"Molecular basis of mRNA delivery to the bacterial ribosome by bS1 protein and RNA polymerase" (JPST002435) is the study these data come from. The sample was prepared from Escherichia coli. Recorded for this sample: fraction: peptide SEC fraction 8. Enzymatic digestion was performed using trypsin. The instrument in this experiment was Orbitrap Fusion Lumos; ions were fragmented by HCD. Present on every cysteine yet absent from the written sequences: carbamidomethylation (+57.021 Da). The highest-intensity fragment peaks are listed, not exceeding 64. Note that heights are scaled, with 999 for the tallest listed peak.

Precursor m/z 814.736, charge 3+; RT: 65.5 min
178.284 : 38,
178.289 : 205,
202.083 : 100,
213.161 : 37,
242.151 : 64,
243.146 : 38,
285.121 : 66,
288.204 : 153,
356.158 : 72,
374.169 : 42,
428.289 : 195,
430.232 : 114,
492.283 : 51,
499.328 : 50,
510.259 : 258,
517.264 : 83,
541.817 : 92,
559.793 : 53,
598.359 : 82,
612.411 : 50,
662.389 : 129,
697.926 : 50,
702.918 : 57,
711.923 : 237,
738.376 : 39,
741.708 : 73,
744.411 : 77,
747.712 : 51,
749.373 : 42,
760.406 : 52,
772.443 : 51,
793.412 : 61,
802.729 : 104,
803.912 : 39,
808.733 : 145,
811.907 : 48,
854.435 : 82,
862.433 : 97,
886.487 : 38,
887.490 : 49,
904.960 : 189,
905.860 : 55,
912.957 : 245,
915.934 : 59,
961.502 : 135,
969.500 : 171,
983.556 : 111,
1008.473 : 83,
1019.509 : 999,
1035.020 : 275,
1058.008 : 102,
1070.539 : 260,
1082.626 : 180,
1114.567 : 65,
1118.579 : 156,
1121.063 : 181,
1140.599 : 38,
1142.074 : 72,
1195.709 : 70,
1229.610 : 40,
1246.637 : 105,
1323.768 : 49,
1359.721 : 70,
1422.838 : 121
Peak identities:
b2	202.083
b3-H2O	285.121
y2	288.204
b4-H2O	356.158
b4	374.169
y12²⁺	738.376
y6	744.411
y19³⁺	747.712
precursor-H2O³⁺	808.733
y13²⁺	811.907
y14²⁺	862.433
y15²⁺	912.957
y16²⁺	969.500
y17²⁺	1035.020
y18²⁺	1070.539
y19²⁺	1121.063
Proposed sequence: NSTAMLTTFNEVNM[Oxidation]KPIMDLR
Probability correct: 80%
Alternatives: NSTAMLTTFNEVNMKPIM[Oxidation]DLR (confidence 20%)
Taxon: Escherichia coli; Measured neutral mass: 2441.186 Da
Looks chimeric with: NKPATLSTGLVIQVPEYLSPGEK/3 at m/z 814.45, with b2 243.146, y4 430.232, y5 517.264, y7 793.412, b10 983.556, y9 1019.509, b11 1082.626, y10 1118.579, b12 1195.709, y11 1246.637, b13 1323.768, y12 1359.721, b14 1422.838